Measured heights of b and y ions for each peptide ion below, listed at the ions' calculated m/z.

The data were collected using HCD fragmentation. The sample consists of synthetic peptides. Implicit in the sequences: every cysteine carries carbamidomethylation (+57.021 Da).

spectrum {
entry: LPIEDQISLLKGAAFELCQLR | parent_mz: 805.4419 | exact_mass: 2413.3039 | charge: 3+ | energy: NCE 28
          mz    Intensity   Annotation
======================================
     175.119          238           y1
     211.144          449           b2
     288.203           72           y2
     345.192           59         y5^2
     416.262           87           y3
     483.247          136         y7^2
     568.298           95           b5
     646.843          410        y11^2
     689.376          391           y5
     689.901           74        b13^2
     696.356           63           b6
     703.385          215        y12^2
     759.927          143        y13^2
     803.443         1000        y14^2
     809.440           85           b7
     818.419          439           y6
     859.985          542        y15^2
     924.014          787        y16^2
     965.487          507           y7
    1009.556           68           b9
    1036.524          314           y8
    1107.562          123           y9
    1164.583          536          y10
    1292.678          158          y11
}

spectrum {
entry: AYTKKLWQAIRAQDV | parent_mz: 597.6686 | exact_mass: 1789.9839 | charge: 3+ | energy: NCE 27
          mz    Intensity   Annotation
======================================
     118.086           84           y1
     233.113          109           y2
     235.108          288           b2
     336.155           43           b3
     446.258           65         b7^2
     450.749           28         y8^2
     510.287           54         b8^2
     543.788           23         y9^2
     545.806           29         b9^2
     588.310          127           y5
     602.348           17        b10^2
     664.378          146        y11^2
     680.398           38        b11^2
     701.394          187           y6
     705.429           53           b6
     715.917           34        b12^2
     728.425          222        y12^2
     772.431          445           y7
     778.949         1000        y13^2
     779.946          292        b13^2
     837.460          184        b14^2
     860.481          108        y14^2
     891.509           42           b7
     900.490          134           y8
    1086.569           37           y9
    1199.653           34          y10
}

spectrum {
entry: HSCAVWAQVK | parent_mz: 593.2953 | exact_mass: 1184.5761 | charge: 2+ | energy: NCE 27
          mz    Intensity   Annotation
======================================
     147.113          368           y1
     225.098          971           b2
     246.181          416           y2
     371.160          122         b6^2
     374.240          165           y3
     385.129           96           b3
     406.679          317         b7^2
     445.277          242           y4
     456.166          146           b4
     470.708           69         b8^2
     520.243           57         b9^2
     555.234          458           b5
     631.356          407           y5
     730.425          184           y6
     741.314          344           b6
     801.462          265           y7
     812.351          285           b7
     940.409          585           b8
     961.492          879           y8
    1039.478          312           b9
    1048.524         1000           y9
}

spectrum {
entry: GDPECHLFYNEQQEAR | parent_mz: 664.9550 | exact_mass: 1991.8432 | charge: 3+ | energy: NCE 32
          mz    Intensity   Annotation
======================================
     173.056          383           b2
     175.119          289           y1
     246.156          597           y2
     252.132           21         y4^2
     270.108           57           b3
     316.162           25         y5^2
     375.199          489           y3
     380.683           17         y6^2
     437.704           30         y7^2
     478.700           79         b8^2
     503.257          977           y4
     519.236           32         y8^2
     560.232           32         b9^2
     592.770           12         y9^2
     617.253           29        b10^2
     631.316         1000           y5
     681.775           17        b11^2
     696.241           64           b6
     717.842           70        y11^2
     760.358          674           y6
     797.857          150        y12^2
     809.325          147           b7
     862.378           75        y13^2
     874.401          721           y7
     910.905          532        y14^2
     956.393          206           b8
    1037.465          500           y8
    1119.456           80           b9
    1184.533          402           y9
    1233.499           39          b10
    1297.617          175          y10
    1362.542           22          b11
    1434.676           44          y11
}

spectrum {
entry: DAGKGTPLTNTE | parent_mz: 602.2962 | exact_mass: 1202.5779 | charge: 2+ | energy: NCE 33
          mz    Intensity   Annotation
======================================
     148.060          495           y1
     187.071          261           b2
     244.093           36           b3
     249.108         1000           y2
     314.158          165         b7^2
     363.151           90           y3
     370.701           34         b8^2
     372.188          117           b4
     421.224           73         b9^2
     464.199           83           y4
     478.246           28        b10^2
     509.264           69        y10^2
     528.770          120        b11^2
     530.257          917           b6
     627.310           74           b7
     674.336          322           y6
     740.394          477           b8
     841.441          324           b9
     955.484          191          b10
    1017.521           63          y10
}

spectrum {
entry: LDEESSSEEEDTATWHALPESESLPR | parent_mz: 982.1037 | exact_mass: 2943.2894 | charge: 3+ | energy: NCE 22
          mz    Intensity   Annotation
======================================
     229.118          566           b2
     358.161          531           b3
     457.733          196         y8^2
     487.203          632           b4
     574.235          204           b5
     761.886          401        y13^2
     905.442          146        y16^2
     914.458         1000           y8
    1015.927          159        b18^2
    1034.484          815        y18^2
    1099.006          622        y19^2
    1142.522          878        y20^2
    1186.038          767        y21^2
    1229.554          940        y22^2
    1294.075          506        y23^2
    1358.596          150        y24^2
}

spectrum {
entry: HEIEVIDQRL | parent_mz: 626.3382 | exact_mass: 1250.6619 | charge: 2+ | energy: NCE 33
          mz    Intensity   Annotation
======================================
     132.102           23           y1
     267.109          909           b2
     288.203           24           y2
     380.193          202           b3
     416.262          993           y3
     509.235          172           b4
     531.289           97           y4
     560.791           34         b9^2
     608.304          171           b5
     644.373          126           y5
     721.388           34           b6
     743.441          266           y6
     836.415          137           b7
     872.484          554           y7
     985.568         1000           y8
    1114.610          632           y9
}

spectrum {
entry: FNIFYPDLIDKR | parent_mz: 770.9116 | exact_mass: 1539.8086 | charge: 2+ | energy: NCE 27
          mz    Intensity   Annotation
======================================
     175.119           42           y1
     262.119          794           b2
     303.214          237           y2
     375.203          469           b3
     380.222            3         y6^2
     418.241           31           y3
     428.748           59         y7^2
     510.280           98         y8^2
     522.271          124           b4
     531.325           18           y4
     583.814           82         y9^2
     640.356          138        y10^2
     644.409          108           y5
     685.334           88           b5
     697.377           56        y11^2
     759.436           34           y6
     782.387            2           b6
     856.489         1000           y7
     897.414            4           b7
    1010.498            4           b8
    1019.552          430           y8
    1123.582            4           b9
    1166.620          409           y9
    1238.609            9          b10
    1279.704           84          y10
    1393.747            4          y11
}